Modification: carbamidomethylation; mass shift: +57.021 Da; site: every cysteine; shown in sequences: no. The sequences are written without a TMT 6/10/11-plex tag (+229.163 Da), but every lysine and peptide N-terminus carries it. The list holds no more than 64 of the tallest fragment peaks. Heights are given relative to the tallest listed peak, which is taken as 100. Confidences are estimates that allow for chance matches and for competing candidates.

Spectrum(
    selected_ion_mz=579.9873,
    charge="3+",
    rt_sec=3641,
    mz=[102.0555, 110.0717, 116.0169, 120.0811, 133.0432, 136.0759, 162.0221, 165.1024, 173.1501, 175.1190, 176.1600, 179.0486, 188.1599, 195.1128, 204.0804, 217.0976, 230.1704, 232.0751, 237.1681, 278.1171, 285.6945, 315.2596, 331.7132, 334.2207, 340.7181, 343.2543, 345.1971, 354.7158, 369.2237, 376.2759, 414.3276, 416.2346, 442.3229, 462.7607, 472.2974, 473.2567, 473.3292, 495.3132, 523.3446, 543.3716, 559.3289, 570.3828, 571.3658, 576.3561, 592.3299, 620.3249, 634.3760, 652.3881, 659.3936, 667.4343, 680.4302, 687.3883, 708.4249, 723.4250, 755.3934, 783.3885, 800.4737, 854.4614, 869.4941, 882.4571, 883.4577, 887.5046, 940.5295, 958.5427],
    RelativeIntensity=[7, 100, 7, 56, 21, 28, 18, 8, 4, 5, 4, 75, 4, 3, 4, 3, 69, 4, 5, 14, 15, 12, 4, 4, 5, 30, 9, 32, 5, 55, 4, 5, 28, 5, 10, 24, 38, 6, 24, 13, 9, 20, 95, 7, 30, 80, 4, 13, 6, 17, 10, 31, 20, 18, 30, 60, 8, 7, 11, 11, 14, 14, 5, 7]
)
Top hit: LVEHFCAEFK
Estimated confidence: 99%
Theoretical neutral mass: 1736.9326 Da | Error: +4.3 ppm | Explained intensity: 49% | Cleavages seen: 9 of 9 | Source protein: Heat shock protein 105 kDa (Hsph1, Q61699) | Position in protein: 240-249 | Stretches of unproven order: none
Peak annotations:
110.0717  H immonium
571.3658  b3
230.1704  cleaved tag
120.0811  F immonium
376.2759  y1
354.7158  b4^2+
343.2543  b1
442.3229  b2
523.3446  y2
133.0432  C(cam) immonium
708.4249  b4
723.4250  y4
883.4577  y5
543.3716  a3
652.3881  y3
315.2596  a1
680.4302  a4
102.0555  E immonium
414.3276  a2
634.3760  y3-18
204.0804  int(CA-28)
232.0751  int(CA)

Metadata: The biological source of the sample is Mus musculus. Conditions of this sample: material: skeletal muscle. The protease here was trypsin. These spectra were measured on Q Exactive HF.